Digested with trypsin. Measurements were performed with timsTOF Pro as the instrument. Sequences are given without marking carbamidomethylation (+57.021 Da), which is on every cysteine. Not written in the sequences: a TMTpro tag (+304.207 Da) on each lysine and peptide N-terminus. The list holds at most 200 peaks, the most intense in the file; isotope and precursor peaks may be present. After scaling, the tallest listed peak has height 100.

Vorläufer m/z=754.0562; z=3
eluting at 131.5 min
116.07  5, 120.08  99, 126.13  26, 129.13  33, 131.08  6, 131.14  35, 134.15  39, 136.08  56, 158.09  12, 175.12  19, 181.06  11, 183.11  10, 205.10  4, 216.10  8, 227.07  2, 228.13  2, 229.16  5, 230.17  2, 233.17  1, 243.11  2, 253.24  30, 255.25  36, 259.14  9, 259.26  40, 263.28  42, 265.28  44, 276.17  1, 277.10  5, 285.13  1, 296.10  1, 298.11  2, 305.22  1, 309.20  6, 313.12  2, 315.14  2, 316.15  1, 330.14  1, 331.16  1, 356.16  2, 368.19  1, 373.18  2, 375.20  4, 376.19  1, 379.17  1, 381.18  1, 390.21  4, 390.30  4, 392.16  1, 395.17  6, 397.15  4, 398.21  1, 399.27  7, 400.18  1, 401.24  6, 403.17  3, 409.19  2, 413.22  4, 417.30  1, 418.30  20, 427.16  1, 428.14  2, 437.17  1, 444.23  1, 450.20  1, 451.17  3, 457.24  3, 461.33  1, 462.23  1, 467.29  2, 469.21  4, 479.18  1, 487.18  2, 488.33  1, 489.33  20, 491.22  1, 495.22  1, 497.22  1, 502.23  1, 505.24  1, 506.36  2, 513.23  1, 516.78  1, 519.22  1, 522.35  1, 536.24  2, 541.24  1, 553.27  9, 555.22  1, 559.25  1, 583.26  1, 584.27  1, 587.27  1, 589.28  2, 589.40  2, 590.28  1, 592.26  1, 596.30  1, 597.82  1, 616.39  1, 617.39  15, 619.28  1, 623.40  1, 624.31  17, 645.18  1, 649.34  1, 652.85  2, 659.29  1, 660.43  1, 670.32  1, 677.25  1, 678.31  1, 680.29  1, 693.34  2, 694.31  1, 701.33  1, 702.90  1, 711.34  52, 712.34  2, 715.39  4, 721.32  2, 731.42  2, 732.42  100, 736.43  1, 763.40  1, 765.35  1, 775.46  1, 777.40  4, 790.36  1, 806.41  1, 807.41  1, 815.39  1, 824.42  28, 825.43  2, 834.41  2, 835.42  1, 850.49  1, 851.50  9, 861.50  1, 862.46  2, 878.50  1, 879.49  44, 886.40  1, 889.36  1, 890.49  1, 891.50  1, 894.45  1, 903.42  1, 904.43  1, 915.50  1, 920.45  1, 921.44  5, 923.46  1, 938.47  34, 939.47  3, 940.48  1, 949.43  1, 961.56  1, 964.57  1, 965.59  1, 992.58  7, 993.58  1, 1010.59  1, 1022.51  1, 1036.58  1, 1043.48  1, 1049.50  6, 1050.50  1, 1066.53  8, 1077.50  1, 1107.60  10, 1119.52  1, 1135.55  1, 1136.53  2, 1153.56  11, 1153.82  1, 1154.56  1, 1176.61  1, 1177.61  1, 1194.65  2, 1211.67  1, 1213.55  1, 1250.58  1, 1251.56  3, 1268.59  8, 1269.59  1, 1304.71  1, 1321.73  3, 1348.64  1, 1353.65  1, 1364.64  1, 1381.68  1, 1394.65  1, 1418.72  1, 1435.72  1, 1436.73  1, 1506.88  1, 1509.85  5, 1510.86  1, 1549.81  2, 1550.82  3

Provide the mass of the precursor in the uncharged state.
It is 2259.147 Da, since (m/z − 1.00728) × 3 gives that value.

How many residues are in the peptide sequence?
Peptide length = 17 residues.

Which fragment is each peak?
y(1) (175.12), y(2) (276.17), y(3) (390.21), y(4) (553.27), y(5) (624.31), y(6) (711.34), y(7) (824.42), y(8) (938.47), y(9) (1066.53), y(10) (1153.56), y(11) (1268.59), y(12) (1381.68), y(15)^2 (886.40), b(1) (418.30), b(2) (489.33), b(3) (617.39), b(4) (732.42), b(5) (879.49), b(6) (992.58), b(7) (1107.60), b(8) (1194.65), b(10) (1436.73), b(11) (1549.81), y(1)-NH3 (158.09), y(2)-NH3 (259.14), y(3)-NH3 (373.18), y(4)-NH3 (536.24), y(6)-H2O (693.34), y(6)-NH3 (694.31), y(7)-H2O (806.41), y(8)-H2O (920.45), y(8)-NH3 (921.44), y(9)-NH3 (1049.50), y(10)-H2O (1135.55), y(10)-NH3 (1136.53), y(11)-H2O (1250.58), y(11)-NH3 (1251.56), y(12)-NH3 (1364.64), b(4)-NH3 (715.39), b(5)-NH3 (862.46), b(8)-H2O (1176.61), b(8)-NH3 (1177.61), b(10)-H2O (1418.72), a(1) (390.30), a(2) (461.33), a(3) (589.40), a(5) (851.50), int(SQ) (216.10), int(NL) (228.13), int(LDS) (316.15), int(SQN) (330.14), int(DFL) (376.19), F immonium (120.08), Y immonium (136.08), reporter ion (126.13), reporter ion (129.13), reporter ion (131.14), reporter ion (134.15), y(6) M+1 (712.34), y(7)-H2O M+1 (807.41), y(7) M+1 (825.43), y(8) M+1 (939.47), y(8) M+2 (940.48), b(6) M+1 (993.58), y(9)-NH3 M+1 (1050.50), y(10) M+1 (1154.56), y(11) M+1 (1269.59), b(11) M+1 (1550.82)

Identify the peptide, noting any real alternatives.
LAQDFLDSQNLSAYNTR
Posterior probability: 99%

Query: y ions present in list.
y1, y2, y3, y4, y5, y6, y7, y8, y9, y10, y11, y12 and y15.

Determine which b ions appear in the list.
b1, b2, b3, b4, b5, b6, b7, b8, b10 and b11.

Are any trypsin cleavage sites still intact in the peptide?
No, none.